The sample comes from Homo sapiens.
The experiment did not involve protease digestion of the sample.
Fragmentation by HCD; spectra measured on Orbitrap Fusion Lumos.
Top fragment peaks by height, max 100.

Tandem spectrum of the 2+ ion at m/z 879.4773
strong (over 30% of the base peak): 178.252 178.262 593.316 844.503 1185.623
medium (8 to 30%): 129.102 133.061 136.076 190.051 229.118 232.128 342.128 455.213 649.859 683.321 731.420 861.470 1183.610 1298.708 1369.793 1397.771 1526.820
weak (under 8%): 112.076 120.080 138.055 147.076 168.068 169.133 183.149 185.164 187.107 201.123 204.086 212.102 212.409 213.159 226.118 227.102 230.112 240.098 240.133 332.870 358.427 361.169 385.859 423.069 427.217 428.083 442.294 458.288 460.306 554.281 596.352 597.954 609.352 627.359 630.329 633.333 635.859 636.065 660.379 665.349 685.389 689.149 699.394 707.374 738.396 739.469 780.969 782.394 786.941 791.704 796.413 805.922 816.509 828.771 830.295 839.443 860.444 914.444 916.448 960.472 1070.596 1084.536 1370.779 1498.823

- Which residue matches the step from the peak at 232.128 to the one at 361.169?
  The distance between the peaks is 129.041, which fits the residue mass of glutamate (E), 129.043.

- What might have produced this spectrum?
  1. IGARVYALPEDLVEVN - high, 99%

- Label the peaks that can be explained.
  [(133.061, "y1"), (232.128, "y2"), (361.169, "y3"), (914.444, "y8"), (660.379, "b6"), (731.420, "b7"), (844.503, "b8"), (1070.596, "b10"), (1185.623, "b11"), (593.316, "b11^2"), (1298.708, "b12"), (649.859, "b12^2"), (1397.771, "b13"), (699.394, "b13^2"), (1526.820, "b14"), (816.509, "a8"), (1498.823, "a14"), (342.128, "int PED"), (455.213, "int LPED"), (554.281, "int PEDLV"), (683.321, "int PEDLVE"), (136.076, "imm Y")]

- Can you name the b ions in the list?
  b6, b7, b8, b10, b11, b12, b13 and b14.

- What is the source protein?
  Plastin-2 (LCP1, P13796), residues 593 to 608.

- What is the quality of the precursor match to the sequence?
  The calculated value is m/z 879.4753, and the resulting error is +2.3 ppm.

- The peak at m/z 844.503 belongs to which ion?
  The ion b8 gives the peak at m/z 844.503; it corresponds to the first 8 residues (IGARVYAL), charge 1+.